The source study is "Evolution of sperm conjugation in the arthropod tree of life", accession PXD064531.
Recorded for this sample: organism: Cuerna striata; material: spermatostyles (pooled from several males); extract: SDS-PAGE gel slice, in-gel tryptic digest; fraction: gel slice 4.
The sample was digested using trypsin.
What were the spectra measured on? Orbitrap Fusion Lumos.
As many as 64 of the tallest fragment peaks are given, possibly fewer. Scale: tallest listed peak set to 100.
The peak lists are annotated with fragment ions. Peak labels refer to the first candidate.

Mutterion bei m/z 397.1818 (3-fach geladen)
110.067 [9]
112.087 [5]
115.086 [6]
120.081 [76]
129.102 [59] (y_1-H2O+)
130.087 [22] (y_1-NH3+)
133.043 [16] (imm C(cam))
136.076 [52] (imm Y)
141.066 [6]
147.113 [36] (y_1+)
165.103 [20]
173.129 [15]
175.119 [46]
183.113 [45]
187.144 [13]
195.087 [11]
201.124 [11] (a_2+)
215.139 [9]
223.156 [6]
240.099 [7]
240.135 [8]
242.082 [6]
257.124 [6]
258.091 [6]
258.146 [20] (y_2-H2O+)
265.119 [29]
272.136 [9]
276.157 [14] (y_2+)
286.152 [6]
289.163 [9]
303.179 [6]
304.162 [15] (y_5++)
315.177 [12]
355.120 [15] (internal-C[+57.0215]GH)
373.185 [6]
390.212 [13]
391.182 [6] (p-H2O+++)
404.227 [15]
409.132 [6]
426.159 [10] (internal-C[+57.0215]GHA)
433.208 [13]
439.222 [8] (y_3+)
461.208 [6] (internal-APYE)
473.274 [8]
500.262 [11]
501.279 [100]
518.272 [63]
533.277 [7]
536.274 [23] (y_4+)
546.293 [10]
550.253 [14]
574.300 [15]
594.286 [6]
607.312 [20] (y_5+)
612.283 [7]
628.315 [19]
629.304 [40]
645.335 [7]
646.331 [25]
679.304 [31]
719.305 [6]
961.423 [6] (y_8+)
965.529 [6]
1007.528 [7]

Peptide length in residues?
Residues: 10.

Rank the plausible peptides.
EVC[+57.0215]GHAPYEK
Probability: 99%
Alternatives: none

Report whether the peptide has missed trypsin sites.
Zero.

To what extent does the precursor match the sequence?
The expected m/z is 397.1817, making the error +0.2 ppm.